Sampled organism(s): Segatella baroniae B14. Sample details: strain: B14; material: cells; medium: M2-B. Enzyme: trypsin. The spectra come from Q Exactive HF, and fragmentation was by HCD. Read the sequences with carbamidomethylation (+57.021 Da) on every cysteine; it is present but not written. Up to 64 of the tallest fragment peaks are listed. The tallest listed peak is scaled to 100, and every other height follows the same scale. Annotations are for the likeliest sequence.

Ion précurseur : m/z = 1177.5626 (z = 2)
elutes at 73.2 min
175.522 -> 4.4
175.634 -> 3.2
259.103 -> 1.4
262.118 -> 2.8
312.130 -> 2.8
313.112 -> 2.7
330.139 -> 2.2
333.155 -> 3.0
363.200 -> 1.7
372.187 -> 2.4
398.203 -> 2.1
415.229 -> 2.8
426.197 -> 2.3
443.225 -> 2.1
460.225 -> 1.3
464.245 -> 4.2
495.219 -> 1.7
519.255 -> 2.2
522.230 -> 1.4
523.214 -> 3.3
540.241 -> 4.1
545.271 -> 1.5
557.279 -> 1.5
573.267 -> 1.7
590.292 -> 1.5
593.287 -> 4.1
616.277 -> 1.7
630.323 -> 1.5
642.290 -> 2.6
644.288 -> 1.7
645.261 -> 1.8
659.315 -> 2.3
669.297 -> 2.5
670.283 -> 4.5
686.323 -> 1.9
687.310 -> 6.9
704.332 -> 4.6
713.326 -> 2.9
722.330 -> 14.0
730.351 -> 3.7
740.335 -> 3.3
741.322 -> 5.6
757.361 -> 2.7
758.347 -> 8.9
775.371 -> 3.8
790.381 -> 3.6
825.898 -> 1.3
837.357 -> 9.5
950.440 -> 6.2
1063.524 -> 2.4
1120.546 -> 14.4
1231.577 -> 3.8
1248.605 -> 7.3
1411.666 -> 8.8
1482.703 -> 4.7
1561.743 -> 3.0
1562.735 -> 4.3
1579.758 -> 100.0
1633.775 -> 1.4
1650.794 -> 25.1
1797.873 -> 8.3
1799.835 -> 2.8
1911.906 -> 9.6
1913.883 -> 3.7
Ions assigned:
mz,ion
363.200,y3 +STR
464.245,y4 +T
593.287,y5 +E
722.330,y6 +E
837.357,y7 +D
950.440,y8 +I
1063.524,y9 +L
1120.546,y10 +G
1248.605,y11 +Q
1411.666,y12 +Y
1482.703,y13 +A
1579.758,y14 +P
790.381,y14 2+
1650.794,y15 +A
825.898,y15 2+
1797.873,y16 +F
1911.906,y17 +N
330.139,b4
443.225,b5 +I
704.332,b7 +NF
775.371,b8 +A
1231.577,y11-NH3
1561.743,y14-H2O
1562.735,y14-NH3
1633.775,y15-NH3
312.130,b4-H2O
313.112,b4-NH3
426.197,b5-NH3
540.241,b6-NH3
686.323,b7-H2O
687.310,b7-NH3
757.361,b8-H2O
758.347,b8-NH3
415.229,a5
259.103,NSG internal
262.118,NF internal
333.155,NFA internal
372.187,NSGI internal
630.323,PAYQGL internal
Top candidate: ANSGINFAPAYQGLIDEETSTR
Chance of being right: 99%
Modified residues: none; Elemental formula: C101H156N28O37; Mass error: -3.4 ppm; Measured neutral mass: 2353.111 Da